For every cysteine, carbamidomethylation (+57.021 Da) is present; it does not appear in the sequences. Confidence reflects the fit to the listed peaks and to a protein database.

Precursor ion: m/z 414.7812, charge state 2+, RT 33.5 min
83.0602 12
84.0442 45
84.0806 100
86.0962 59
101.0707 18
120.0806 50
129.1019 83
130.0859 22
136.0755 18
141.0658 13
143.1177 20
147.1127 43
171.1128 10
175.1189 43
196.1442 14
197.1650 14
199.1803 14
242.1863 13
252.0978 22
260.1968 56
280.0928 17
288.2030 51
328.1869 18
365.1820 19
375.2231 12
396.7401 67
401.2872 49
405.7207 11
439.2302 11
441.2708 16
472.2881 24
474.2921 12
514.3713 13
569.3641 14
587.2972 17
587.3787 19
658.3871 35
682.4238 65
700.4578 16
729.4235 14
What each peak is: y1 (147.1127), y2 (260.1968), y3 (375.2231), y4 (474.2921), y5 (587.3787), y6 (700.4578), b2 (242.1863), b5 (569.3641), y1-H2O (129.1019), y1-NH3 (130.0859), int(IVD) (328.1869), int(LIVD) (441.2708), imm(K-NH3) (84.0806), imm(L/I) (86.0962)
Top candidate: KLIVDIK 99%
Modified residues: none
Molecular formula: C39H73N9O10
Monoisotopic mass: 827.5480 Da
Error: -0.2 ppm
Matched intensity: 41%
Backbone bonds with an ion: 6 of 6
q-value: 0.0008
Source protein: Protein TRIGALACTOSYLDIACYLGLYCEROL 4, chloroplastic (KIW84_046252, A0A9D5AVA2)
Location: 103-109
Taxon: Pisum sativum
Neutral mass: 827.548 Da
Residues whose order the peaks leave open: none

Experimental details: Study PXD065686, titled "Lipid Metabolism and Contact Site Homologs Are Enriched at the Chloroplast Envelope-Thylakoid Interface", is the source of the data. Organism of origin: Lathyrus oleraceus. Sample conditions: material: chloroplast membrane fraction; extract: sucrose gradient membrane fraction, in-gel tryptic digest. The digestion used trypsin. Measurements were performed with Orbitrap Eclipse as the instrument.